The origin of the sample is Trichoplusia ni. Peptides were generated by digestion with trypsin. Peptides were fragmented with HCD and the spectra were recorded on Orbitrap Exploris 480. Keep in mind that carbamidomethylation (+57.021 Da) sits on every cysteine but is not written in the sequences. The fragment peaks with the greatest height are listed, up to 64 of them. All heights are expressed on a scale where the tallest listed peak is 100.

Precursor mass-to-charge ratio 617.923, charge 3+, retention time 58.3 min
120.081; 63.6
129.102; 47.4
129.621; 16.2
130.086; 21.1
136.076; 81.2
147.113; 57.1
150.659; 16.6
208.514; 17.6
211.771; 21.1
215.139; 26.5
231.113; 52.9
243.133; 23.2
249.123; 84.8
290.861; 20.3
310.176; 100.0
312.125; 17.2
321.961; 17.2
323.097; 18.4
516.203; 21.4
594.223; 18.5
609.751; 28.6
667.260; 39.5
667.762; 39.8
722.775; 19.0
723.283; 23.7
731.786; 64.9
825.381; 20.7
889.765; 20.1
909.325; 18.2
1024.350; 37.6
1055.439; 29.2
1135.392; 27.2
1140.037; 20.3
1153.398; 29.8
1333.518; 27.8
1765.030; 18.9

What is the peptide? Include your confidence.
EFLEDYDDERDDYK - confident, 99%

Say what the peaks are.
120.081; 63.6 imm(F)
129.102; 47.4 y1-H2O
129.621; 16.2 ?
130.086; 21.1 y1-NH3
136.076; 81.2 imm(Y)
147.113; 57.1 y1
150.659; 16.6 ?
208.514; 17.6 ?
211.771; 21.1 ?
215.139; 26.5 int(LE-CO)
231.113; 52.9 ?
243.133; 23.2 int(LE)
249.123; 84.8 a2
290.861; 20.3 ?
310.176; 100.0 y2
312.125; 17.2 ?
321.961; 17.2 ?
323.097; 18.4 ?
516.203; 21.4 int(DDER)
594.223; 18.5 ?
609.751; 28.6 y9²⁺
667.260; 39.5 y10²⁺
667.762; 39.8 y10²⁺ M+1
722.775; 19.0 y11-H2O²⁺
723.283; 23.7 y11-NH3²⁺
731.786; 64.9 y11²⁺
825.381; 20.7 y6
889.765; 20.1 ?
909.325; 18.2 ?
1024.350; 37.6 ?
1055.439; 29.2 y8
1135.392; 27.2 ?
1140.037; 20.3 ?
1153.398; 29.8 ?
1333.518; 27.8 y10
1765.030; 18.9 ?

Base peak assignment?
m/z 310.176 = y2; the last 2 residues (YK), charge 1+.